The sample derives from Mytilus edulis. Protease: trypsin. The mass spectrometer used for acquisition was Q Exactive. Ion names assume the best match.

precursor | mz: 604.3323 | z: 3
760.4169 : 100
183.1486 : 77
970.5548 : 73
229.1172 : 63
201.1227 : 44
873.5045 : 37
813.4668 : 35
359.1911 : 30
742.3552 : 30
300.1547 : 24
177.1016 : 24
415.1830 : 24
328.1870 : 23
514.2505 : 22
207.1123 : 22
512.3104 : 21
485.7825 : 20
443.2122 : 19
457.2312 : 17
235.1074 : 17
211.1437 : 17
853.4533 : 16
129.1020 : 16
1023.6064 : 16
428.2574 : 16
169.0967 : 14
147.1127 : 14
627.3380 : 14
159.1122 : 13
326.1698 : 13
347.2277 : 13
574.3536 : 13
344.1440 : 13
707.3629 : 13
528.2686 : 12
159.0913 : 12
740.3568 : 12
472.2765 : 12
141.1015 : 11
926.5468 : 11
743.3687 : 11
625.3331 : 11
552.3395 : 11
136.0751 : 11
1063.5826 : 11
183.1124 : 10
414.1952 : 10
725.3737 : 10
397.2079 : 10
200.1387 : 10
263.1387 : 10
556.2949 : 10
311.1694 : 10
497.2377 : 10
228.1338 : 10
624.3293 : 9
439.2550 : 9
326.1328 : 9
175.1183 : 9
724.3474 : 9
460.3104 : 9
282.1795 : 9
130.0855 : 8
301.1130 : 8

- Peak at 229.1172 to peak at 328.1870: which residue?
  The match is valine (V): gap 99.0698, residue mass 99.0684.

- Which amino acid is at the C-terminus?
  Residue: lysine (K).

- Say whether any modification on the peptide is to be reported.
  The answer is no.

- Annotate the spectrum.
  147.11 -> y1 +K, 347.23 -> y3 +TV, 460.31 -> y4 +L, 574.35 -> y5 +N, 760.42 -> y7 +GE, 873.50 -> y8 +I, 970.55 -> y9 +P, 485.78 -> y9^2, 229.12 -> b2 +VE, 328.19 -> b3 +V, 443.21 -> b4 +D, 556.29 -> b5 +L, 627.34 -> b6 +A, 742.36 -> b7 +D, 129.10 -> y1-18, 130.09 -> y1-17, 724.35 -> b7-18, 201.12 -> a2, 183.15 -> internal PI-28, 200.14 -> internal NL-28, 211.14 -> internal PI, 228.13 -> internal NL, 300.15 -> internal DLA, 301.11 -> internal GEN, 326.13 -> internal EVD-18, 344.14 -> internal EVD, 397.21 -> internal PIGE, 414.20 -> internal IGEN, 415.18 -> internal DLAD, 457.23 -> internal EVDL, 624.33 -> internal PIGENL

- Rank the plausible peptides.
  VEVDLADVPIGENLTVK [0.99]

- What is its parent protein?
  Cytochrome b-c1 complex subunit Rieske, mitochondrial (MEDL_60167, A0A8S3V1V5), residues 147 to 163.

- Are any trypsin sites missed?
  The peptide contains none.

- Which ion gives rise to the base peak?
  m/z 760.4169 is assigned as y7, that is, the last 7 residues (GENLTVK), charge 1+.

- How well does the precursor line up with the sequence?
  Compared with the calculated m/z (604.3314), the error amounts to +1.5 ppm.